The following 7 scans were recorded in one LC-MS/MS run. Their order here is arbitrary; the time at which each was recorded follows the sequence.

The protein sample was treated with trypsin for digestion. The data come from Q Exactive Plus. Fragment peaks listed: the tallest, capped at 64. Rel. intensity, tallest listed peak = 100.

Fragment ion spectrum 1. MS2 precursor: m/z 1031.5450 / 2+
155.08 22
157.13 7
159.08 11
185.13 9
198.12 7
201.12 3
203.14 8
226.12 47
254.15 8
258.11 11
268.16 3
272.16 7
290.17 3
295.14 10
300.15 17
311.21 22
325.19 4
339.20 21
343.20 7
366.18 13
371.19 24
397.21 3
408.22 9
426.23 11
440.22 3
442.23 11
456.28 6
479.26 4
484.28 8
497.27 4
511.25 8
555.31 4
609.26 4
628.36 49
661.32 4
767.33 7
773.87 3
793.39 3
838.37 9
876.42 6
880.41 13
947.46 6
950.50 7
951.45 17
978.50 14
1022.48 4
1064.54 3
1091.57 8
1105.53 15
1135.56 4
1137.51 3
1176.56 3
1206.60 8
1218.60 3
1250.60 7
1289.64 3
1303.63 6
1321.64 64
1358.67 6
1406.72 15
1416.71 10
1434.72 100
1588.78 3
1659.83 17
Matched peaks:
y2 +AL 203.14
y3 +S 290.17
y7 628.36
b2 +IA 185.13
b3 +D 300.15
b4 +A 371.19
b5 +L 484.28
b6 +A 555.31
b11 978.50
b12 +L 1091.57
b13 +D 1206.60
b14 +D 1321.64
b14++ 661.32
b15 +L 1434.72
b17 +PG 1588.78
b18 +A 1659.83
y5-H2O 456.28
b14-H2O 1303.63
b15-H2O 1416.71
a2 157.13
a3 272.16
a4 343.20
a11 950.50
a15 1406.72
int PG 155.08
int AS 159.08
int LS 201.12
int PGA 226.12
int ADA 258.11
int LPG 268.16
int LPGA 339.20
int HLD 366.18
int PGALS 426.23
int PGALSA 497.27
Interpretation: IADALASAAGHLDDLPGALSAL
Posterior probability: 99%
Also possible: none close
Recorded at 158.8 min

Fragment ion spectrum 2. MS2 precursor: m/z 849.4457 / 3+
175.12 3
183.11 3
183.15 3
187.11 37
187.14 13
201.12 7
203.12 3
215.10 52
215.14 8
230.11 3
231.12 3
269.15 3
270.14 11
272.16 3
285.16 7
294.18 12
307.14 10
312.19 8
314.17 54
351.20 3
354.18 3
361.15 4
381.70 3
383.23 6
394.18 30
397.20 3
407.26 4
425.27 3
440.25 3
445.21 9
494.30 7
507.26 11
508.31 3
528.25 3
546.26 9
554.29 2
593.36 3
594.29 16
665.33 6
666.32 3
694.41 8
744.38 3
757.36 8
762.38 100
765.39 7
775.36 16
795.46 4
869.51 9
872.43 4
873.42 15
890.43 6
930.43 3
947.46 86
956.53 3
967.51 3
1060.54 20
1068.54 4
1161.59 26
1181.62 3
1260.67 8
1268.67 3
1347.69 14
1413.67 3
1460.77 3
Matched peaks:
y2 +C[Carbamidomethyl]K 307.14
y3 +S 394.18
y4 +I 507.26
y5 +S 594.29
y6 +A 665.33
y7 +P 762.38
y7++ 381.70
y8 +Q 890.43
y9 +G 947.46
y10 +I 1060.54
y11 +T 1161.59
y12 +V 1260.67
y13 +S 1347.69
y14 +L 1460.77
b2 +DV 215.10
b3 +V 314.17
b4 +M 445.21
b5 +T 546.26
b7 +QT 775.36
b8 +P 872.43
y7-H2O 744.38
y8-NH3 873.42
y9-NH3 930.43
b5-H2O 528.25
b7-H2O 757.36
b10-H2O 1068.54
b11-H2O 1181.62
b12-H2O 1268.67
a2 187.11
int LS-H2O 183.11
int LT-CO 187.14
int LS 201.12
int VM-CO 203.12
int LT 215.14
int TQ 230.11
int VM 231.12
int TIG 272.16
int TPL-H2O 294.18
int TPL 312.19
int GQPA 354.18
int MTQ 361.15
int PLTL 425.27
int QTPL 440.25
Interpretation: DVVMTQTPLTLSVTIGQPASISC[Carbamidomethyl]K
Posterior probability: 99%
Also possible: none close
Recorded at 143.0 min

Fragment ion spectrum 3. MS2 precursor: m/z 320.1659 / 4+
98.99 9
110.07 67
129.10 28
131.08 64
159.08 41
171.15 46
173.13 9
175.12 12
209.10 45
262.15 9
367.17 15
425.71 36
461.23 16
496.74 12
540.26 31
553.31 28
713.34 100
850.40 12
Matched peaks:
y1 +R 175.12
y2 +S 262.15
y4 +YK 553.31
y5 +C[Carbamidomethyl] 713.34
y6 +H 850.40
y6++ 425.71
y7++ +A 461.23
y8++ +A 496.74
y9++ +S 540.26
a2 171.15
int SA-CO 131.08
int SA 159.08
int AH 209.10
int SAAH 367.17
imm(H) 110.07
Interpretation: VVSAAHC[Carbamidomethyl]YKSR
Posterior probability: 99%
Also possible: none close
Recorded at 22.6 min

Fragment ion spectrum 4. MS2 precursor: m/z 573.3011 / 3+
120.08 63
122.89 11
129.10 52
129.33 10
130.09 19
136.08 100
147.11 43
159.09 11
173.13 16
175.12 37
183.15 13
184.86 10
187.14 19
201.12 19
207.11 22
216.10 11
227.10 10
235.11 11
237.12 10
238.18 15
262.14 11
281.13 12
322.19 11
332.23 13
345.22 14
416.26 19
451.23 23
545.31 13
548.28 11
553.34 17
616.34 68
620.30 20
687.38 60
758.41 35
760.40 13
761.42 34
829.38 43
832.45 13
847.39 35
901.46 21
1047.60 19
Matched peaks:
y1 +R 175.12
y3 +GI 345.22
y4 +A 416.26
y5 +E 545.31
y6 +A 616.34
y7 +A 687.38
y8 +A 758.41
b3 +AHL 322.19
b4 +E 451.23
b5 +P 548.28
b8 +PDS 847.39
b8-H2O 829.38
Interpretation: AHLEPPDSLAAAEAGIR
Posterior probability: 99%
Also possible: none close
Recorded at 97.0 min

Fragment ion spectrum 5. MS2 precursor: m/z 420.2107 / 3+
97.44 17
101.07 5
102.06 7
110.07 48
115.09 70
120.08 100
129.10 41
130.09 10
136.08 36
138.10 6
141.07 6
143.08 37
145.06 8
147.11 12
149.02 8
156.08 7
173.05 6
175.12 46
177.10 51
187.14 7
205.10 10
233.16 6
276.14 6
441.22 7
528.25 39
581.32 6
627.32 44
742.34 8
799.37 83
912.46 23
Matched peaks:
y1 +R 175.12
y3 +HE 441.22
y4 +S 528.25
y5 +V 627.32
y6 +D 742.34
y7 +G 799.37
y8 +L 912.46
b2 +AA 143.08
a2 115.09
int GD-CO 145.06
int GD 173.05
int GF-CO 177.10
int GF 205.10
imm(E) 102.06
imm(H) 110.07
imm(F) 120.08
Interpretation: AAGFLGDVSHER
Posterior probability: 99%
Also possible: none close
Recorded at 66.8 min

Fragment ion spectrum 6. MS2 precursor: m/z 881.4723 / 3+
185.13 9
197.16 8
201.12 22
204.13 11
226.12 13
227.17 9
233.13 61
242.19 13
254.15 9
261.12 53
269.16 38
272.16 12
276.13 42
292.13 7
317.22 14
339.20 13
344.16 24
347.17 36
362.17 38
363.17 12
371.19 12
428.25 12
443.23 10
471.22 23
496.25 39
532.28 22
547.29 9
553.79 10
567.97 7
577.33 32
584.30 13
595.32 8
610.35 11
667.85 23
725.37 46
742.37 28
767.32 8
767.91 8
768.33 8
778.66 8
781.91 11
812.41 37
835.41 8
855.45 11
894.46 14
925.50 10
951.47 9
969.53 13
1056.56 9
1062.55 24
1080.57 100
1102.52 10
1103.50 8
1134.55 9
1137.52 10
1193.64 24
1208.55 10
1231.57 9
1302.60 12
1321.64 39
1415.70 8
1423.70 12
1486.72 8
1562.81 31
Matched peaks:
y2 +LH 269.16
y4 +SD 471.22
y5 +L 584.30
y7 +SA 742.37
y8 +L 855.45
y11 +PGA 1080.57
y12 +L 1193.64
y14 +DD 1423.70
b2 +KI 242.19
b4 +AD 428.25
b11 969.53
b12++ +H 553.79
b13++ +L 610.35
b14++ +D 667.85
b15++ +D 725.37
b16 +L 1562.81
b16++ 781.91
b19++ +PGA 894.46
y11-H2O 1062.55
int PGA 226.12
int LAS-H2O 254.15
int LAS 272.16
int LPGA 339.20
int IADA 371.19
Interpretation: KIADALASAAGHLDDLPGALSALSDLH
Posterior probability: 90%
Also possible: none close
Recorded at 158.6 min

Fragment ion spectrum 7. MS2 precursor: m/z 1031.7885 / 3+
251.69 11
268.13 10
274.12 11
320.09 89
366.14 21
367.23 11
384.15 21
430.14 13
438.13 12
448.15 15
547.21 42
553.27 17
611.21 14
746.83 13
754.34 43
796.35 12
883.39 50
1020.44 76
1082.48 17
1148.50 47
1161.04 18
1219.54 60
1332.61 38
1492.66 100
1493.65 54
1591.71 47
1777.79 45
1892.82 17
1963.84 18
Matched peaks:
y4 553.27
y6 +SN 754.34
y7 +E 883.39
y8 +H 1020.44
y9 +Q 1148.50
y10 +A 1219.54
y11 +L 1332.61
y12 +C[Carbamidomethyl] 1492.66
y12++ 746.83
y13 +V 1591.71
y14 +W 1777.79
y15 +D 1892.82
y16 +A 1963.84
y18++ +SL 1082.48
b3 +N[Deamidated]GM[Oxidation] 320.09
b5 +AG 448.15
b6 +Y 611.21
y4-H2O++ 268.13
b5-CH4SO 384.15
b5-H2O 430.14
b6-CH4SO 547.21
int C[Carbamidomethyl]L 274.12
Interpretation: N[Deamidated]GM[Oxidation]AGYYGVSLADWVC[Carbamidomethyl]LAQHESNYNTR
Posterior probability: 98%
Also possible: none close
Recorded at 155.2 min